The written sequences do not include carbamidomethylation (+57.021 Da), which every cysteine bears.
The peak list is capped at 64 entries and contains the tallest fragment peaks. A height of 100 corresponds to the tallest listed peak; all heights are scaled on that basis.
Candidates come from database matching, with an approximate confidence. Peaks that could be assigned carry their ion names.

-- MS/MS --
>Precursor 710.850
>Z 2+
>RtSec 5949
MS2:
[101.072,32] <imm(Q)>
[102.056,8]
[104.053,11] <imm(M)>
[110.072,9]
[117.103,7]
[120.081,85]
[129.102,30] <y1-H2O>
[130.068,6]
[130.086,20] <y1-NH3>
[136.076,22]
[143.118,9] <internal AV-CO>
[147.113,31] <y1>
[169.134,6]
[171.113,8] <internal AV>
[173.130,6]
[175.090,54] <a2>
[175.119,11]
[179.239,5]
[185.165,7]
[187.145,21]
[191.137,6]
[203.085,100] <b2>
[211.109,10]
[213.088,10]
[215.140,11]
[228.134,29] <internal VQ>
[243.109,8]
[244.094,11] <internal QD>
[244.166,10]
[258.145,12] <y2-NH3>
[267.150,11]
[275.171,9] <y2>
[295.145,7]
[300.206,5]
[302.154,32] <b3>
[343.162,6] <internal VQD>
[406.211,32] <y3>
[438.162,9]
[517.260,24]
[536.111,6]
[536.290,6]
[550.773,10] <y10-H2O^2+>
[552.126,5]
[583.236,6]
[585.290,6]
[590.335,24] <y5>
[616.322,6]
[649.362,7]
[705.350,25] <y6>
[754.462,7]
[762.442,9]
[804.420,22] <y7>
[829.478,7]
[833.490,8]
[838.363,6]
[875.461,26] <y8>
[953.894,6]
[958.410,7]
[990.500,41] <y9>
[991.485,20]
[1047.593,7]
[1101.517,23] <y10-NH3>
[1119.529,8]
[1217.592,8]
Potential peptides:
- MAVQDAVDALMQK isolated at M+1 (favoured)
- MAVQ(deam)DAVDALMQK (outside chance)
Protein's organism: Homo sapiens | Neutral mass: 1419.685 Da (M+1 peak)

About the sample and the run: The sample derives from Homo sapiens. Conditions of this sample: material: erythroid cells differentiated from umbilical cord blood; fraction: SCX fraction 4; method: label-free, Q Exactive. The sample was digested using trypsin. These are HCD spectra.